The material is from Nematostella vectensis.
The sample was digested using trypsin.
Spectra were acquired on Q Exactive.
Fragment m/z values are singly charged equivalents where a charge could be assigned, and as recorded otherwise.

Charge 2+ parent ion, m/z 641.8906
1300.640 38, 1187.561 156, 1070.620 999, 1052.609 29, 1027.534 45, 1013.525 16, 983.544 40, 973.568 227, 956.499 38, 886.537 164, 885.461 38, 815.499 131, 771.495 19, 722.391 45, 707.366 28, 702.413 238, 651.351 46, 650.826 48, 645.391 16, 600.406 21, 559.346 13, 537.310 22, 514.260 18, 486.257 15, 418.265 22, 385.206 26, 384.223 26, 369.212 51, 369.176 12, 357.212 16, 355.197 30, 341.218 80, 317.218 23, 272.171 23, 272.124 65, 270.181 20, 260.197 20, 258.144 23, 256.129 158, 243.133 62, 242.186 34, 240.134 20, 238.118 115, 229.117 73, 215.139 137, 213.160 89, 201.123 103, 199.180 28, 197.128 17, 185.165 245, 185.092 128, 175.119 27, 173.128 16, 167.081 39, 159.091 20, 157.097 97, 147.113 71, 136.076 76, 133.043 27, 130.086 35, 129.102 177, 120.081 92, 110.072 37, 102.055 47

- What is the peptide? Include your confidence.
  VLPSAIGNLTGLK
Match confidence: 99%

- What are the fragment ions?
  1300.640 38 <unassigned>, 1187.561 156 <unassigned>, 1070.620 999 <y11>, 1052.609 29 <y11-H2O>, 1027.534 45 <unassigned>, 1013.525 16 <unassigned>, 983.544 40 <unassigned>, 973.568 227 <y10>, 956.499 38 <unassigned>, 886.537 164 <y9>, 885.461 38 <unassigned>, 815.499 131 <y8>, 771.495 19 <unassigned>, 722.391 45 <unassigned>, 707.366 28 <unassigned>, 702.413 238 <y7>, 651.351 46 <unassigned>, 650.826 48 <unassigned>, 645.391 16 <y6>, 600.406 21 <unassigned>, 559.346 13 <unassigned>, 537.310 22 <unassigned>, 514.260 18 <unassigned>, 486.257 15 <unassigned>, 418.265 22 <y4>, 385.206 26 <unassigned>, 384.223 26 <unassigned>, 369.212 51 <internal LPSA>, 369.176 12 <unassigned>, 357.212 16 <unassigned>, 355.197 30 <unassigned>, 341.218 80 <unassigned>, 317.218 23 <y3>, 272.171 23 <unassigned>, 272.124 65 <unassigned>, 270.181 20 <unassigned>, 260.197 20 <y2>, 258.144 23 <unassigned>, 256.129 158 <internal PSA>, 243.133 62 <unassigned>, 242.186 34 <y2-H2O>, 240.134 20 <unassigned>, 238.118 115 <internal PSA-H2O>, 229.117 73 <unassigned>, 215.139 137 <internal LT>, 213.160 89 <b2>, 201.123 103 <unassigned>, 199.180 28 <unassigned>, 197.128 17 <internal LT-H2O>, 185.165 245 <a2>, 185.092 128 <internal PS>, 175.119 27 <unassigned>, 173.128 16 <unassigned>, 167.081 39 <internal PS-H2O>, 159.091 20 <unassigned>, 157.097 97 <internal PS-CO>, 147.113 71 <y1>, 136.076 76 <unassigned>, 133.043 27 <unassigned>, 130.086 35 <y1-NH3>, 129.102 177 <y1-H2O>, 120.081 92 <unassigned>, 110.072 37 <unassigned>, 102.055 47 <unassigned>